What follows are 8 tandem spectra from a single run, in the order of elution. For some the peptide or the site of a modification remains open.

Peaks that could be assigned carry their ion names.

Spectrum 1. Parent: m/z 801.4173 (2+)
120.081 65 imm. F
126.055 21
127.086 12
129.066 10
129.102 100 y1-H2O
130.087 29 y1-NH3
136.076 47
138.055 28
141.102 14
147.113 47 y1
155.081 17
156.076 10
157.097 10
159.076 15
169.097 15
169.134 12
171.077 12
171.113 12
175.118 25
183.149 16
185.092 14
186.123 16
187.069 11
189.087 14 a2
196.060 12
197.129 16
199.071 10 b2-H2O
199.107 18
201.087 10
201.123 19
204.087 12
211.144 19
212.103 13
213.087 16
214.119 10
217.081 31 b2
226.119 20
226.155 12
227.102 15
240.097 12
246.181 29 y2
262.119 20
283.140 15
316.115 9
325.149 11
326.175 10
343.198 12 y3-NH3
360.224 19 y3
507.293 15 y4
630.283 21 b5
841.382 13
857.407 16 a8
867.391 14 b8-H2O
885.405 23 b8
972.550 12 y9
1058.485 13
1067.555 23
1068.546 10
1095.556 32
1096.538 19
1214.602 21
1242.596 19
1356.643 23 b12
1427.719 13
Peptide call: SEEQRPGTPLFNVK [0.99]
Calculated mass: 1600.8209 Da

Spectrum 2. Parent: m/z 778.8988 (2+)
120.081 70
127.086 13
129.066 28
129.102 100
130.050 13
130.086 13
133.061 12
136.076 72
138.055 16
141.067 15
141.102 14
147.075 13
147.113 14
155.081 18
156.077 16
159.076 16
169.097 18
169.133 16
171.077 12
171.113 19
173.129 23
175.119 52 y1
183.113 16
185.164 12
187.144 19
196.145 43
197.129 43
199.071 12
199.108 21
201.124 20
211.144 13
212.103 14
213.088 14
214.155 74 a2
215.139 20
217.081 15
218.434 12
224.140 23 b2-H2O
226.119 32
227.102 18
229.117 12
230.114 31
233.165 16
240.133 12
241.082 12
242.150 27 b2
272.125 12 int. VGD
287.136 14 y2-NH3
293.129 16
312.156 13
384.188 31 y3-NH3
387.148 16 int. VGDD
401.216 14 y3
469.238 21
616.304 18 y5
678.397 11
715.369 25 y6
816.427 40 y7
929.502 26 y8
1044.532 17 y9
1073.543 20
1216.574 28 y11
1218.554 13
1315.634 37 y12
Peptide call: QIVGDDLTVTNPER [0.99]
Calculated mass: 1555.7842 Da

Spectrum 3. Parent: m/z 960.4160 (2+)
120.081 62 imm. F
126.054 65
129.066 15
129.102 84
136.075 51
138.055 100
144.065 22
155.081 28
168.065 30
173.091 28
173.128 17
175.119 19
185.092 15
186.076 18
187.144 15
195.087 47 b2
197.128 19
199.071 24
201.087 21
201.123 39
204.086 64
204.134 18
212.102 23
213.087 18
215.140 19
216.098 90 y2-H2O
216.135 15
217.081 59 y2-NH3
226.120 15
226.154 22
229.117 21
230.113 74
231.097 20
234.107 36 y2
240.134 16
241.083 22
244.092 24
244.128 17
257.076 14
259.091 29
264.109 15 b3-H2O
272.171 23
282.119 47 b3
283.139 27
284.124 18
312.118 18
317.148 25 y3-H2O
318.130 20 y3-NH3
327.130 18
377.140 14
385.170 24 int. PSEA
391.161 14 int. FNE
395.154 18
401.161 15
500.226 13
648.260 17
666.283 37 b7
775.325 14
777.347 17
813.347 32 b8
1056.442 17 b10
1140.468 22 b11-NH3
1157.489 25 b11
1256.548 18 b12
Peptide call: GHSPSEAFNETVEEATQS [0.90]
Calculated mass: 1918.8181 Da

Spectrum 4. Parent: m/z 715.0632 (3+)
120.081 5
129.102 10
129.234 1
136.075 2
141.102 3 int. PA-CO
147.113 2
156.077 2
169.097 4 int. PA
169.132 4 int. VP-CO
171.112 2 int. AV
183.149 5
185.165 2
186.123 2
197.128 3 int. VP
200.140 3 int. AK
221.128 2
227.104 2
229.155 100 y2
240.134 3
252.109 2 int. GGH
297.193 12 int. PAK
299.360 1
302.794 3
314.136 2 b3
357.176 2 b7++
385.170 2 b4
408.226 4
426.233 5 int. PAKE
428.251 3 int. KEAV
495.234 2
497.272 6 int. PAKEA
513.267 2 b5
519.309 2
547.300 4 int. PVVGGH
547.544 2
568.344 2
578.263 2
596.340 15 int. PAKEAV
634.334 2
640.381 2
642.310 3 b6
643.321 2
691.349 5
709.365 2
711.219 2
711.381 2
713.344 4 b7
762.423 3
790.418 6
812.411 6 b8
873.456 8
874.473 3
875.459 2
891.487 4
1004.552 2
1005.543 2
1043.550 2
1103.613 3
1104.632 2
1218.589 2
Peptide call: TDPAKEAVPVVGGHSGVTIVPL [0.85]
Calculated mass: 2142.1685 Da

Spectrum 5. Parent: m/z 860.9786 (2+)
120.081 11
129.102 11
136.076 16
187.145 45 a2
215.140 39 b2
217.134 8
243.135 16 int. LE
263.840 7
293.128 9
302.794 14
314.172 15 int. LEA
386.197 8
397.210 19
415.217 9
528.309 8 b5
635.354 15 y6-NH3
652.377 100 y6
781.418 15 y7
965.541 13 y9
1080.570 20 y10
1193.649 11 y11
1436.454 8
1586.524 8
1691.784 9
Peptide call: TLLEAIDAIEPPVRPS [0.45]; alternatively TLIEAIDAIEPPVRPS [0.45]

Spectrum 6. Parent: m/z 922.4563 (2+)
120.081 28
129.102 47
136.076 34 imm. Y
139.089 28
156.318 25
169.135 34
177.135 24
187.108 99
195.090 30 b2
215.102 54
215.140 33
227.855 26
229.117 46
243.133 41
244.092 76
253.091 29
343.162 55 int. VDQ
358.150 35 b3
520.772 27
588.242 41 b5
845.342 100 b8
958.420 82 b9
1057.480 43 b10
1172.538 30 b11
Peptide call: GHYTEGAELVDQVIDVV [0.90]
Calculated mass: 1842.9000 Da

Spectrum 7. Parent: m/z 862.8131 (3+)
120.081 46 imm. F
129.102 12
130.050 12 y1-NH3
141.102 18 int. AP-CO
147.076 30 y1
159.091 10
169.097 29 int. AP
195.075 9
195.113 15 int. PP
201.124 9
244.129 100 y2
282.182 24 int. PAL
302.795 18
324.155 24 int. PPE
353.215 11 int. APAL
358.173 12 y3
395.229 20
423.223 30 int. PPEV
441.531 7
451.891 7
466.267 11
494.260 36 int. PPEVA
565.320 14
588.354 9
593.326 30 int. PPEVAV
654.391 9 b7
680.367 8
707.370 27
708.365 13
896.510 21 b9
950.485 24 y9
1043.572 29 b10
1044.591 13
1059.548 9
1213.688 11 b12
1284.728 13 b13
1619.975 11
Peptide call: KLVGNAALEFVAAPALAPPEVAVNPQ [0.90]
Calculated mass: 2585.4217 Da

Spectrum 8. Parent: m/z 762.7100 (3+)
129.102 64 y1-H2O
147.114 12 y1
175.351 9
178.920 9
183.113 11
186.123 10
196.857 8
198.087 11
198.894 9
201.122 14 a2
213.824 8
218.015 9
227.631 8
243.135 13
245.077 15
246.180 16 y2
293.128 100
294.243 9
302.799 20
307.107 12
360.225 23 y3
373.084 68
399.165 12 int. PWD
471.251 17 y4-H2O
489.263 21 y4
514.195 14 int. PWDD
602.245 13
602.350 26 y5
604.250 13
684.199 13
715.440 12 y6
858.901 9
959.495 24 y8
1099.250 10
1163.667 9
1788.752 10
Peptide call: EVKPWDDETNLDELLENVK [0.90]
Calculated mass: 2285.1063 Da

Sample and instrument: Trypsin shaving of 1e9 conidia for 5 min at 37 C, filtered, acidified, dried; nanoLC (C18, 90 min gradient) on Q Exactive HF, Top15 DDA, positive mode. Sample details: material: conidial surface peptides (trypsin shaving); medium: potato dextrose agar. Digestion: trypsin. Spectra from Q Exactive HF.